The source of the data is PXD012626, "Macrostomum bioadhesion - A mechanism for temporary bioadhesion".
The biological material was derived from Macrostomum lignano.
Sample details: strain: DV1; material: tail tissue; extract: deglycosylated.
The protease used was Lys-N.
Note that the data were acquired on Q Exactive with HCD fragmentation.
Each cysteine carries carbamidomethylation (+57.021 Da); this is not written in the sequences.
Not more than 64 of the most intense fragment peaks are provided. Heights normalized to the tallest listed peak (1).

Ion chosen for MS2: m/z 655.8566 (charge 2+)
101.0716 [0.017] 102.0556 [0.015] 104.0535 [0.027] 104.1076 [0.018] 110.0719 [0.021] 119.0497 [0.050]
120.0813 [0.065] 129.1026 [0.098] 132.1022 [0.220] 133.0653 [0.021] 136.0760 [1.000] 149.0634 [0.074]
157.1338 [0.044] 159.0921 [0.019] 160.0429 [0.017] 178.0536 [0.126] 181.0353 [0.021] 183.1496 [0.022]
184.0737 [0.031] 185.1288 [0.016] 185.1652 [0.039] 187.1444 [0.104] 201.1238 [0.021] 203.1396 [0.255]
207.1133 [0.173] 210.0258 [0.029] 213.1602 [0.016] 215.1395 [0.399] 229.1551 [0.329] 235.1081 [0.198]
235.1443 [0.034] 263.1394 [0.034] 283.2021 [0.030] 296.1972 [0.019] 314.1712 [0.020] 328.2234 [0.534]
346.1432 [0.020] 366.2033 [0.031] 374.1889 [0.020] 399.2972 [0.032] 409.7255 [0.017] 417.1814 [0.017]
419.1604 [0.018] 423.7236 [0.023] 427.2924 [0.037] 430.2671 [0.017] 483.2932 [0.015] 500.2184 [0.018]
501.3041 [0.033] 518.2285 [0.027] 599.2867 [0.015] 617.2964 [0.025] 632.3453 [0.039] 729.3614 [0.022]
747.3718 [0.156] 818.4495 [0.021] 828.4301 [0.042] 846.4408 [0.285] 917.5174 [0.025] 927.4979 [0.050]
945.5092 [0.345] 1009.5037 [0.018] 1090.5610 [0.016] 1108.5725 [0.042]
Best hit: KTVTAMDVVYAL
Posterior probability: 0.99
Also possible: n/a
Mods: none; Monoisotopic mass: 1309.6952 Da; Intensity explained: 58%; Measured neutral mass: 1309.699 Da
Identified fragments: 136.0760 imm. Y; 945.5092 b9; 846.4408 b8; 203.1396 y2; 132.1022 y1; 235.1081 internal-YA; 207.1133 internal-YA-CO; 747.3718 b7; 927.4979 b9-H2O; 828.4301 b8-H2O; 1108.5725 b10; 632.3453 b6; 263.1394 internal-VY; 235.1443 internal-VY-CO; 501.3041 b5; 366.2033 y3; 104.0535 imm. M; 917.5174 a9; 423.7236 b8^2; 729.3614 b7-H2O; 201.1238 internal-TV; 818.4495 a8; 314.1712 internal-DVV; 374.1889 b7^2; 346.1432 internal-MDV; 419.1604 internal-TAMD; 430.2671 b4; 417.1814 internal-AMDV; 1090.5610 b10-H2O; 185.1288 y2-H2O; 483.2932 b5-H2O